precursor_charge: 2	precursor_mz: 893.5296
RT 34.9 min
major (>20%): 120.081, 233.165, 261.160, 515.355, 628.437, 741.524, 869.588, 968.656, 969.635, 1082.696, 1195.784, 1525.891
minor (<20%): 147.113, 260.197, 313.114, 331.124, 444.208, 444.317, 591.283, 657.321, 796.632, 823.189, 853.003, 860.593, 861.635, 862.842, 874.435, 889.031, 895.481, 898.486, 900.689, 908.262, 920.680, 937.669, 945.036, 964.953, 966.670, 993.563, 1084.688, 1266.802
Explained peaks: y1 = 147.113, y2 = 260.197, y4 = 444.317, y5 = 515.355, y6 = 628.437, y7 = 741.524, y8 = 869.588, y9 = 968.656, y10 = 1082.696, y11 = 1195.784, y12 = 1266.802, y15 = 1525.891, b2 = 261.160, b6 = 591.283, a2 = 233.165, int(N[Deamidated]GSA) = 331.124, imm F = 120.081
Call: FIN[Deamidated]GSALNVQIIAALIK (prob. 99%)
PTMs: deamidation on N3
Elemental formula: C83H140N20O23
Monoisotopic mass: 1785.0400 Da
Mass error: +2.6 ppm
Explained intensity: 65%
Cleavages seen: 12 of 16
Species: Homo sapiens
Neutral mass: 1785.045 Da

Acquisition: Sample from Homo sapiens. Sample details: run type: fraction series; strain: HEK293; material: cells; fraction: 12. Cleaved with trypsin. Acquired with HCD fragmentation.